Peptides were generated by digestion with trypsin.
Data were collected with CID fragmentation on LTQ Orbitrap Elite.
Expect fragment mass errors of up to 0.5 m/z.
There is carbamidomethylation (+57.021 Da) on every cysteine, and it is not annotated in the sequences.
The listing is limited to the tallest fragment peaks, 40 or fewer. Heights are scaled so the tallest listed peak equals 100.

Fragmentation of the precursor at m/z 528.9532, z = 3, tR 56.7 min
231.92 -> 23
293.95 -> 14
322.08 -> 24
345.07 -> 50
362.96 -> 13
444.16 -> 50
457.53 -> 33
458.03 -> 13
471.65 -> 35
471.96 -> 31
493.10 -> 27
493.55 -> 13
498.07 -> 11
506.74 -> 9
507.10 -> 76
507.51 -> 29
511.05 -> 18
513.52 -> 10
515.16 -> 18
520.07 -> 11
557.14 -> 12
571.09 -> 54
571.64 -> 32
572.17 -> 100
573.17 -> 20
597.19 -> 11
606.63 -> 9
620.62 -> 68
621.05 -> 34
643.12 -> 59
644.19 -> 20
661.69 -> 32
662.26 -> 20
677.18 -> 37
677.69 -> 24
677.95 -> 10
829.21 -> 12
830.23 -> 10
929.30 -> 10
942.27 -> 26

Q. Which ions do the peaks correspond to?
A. 231.92 -> y2 +GR; 345.07 -> y3 +L; 444.16 -> y4 +V; 515.16 -> y5 +A; 572.17 -> y6 +G; 643.12 -> y7 +A; 322.08 -> y7++; 493.10 -> y10++ +DLI; 661.69 -> y14++; 829.21 -> b8; 942.27 -> b9 +I; 471.65 -> b9++; 507.10 -> b10++ +A; 571.09 -> b12++ +GA; 620.62 -> b13++ +V; 677.18 -> b14++ +L; 498.07 -> b10-H2O++ or y5-NH3; 573.17 -> y6 13C; 644.19 -> y7 13C

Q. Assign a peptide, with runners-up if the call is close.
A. YVGGHSDLIAGAVLGR (confidence 0.99)

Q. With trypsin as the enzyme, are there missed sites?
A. None.

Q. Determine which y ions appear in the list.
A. y2, y3, y4, y5, y6, y7, y10 and y14.

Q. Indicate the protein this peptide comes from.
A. Methionine gamma-lyase (CUJ84_pRLN1000324, A0A2K9ZCM0, Rhizobium leguminosarum), residues 243 to 258 (shared; other genes: 21).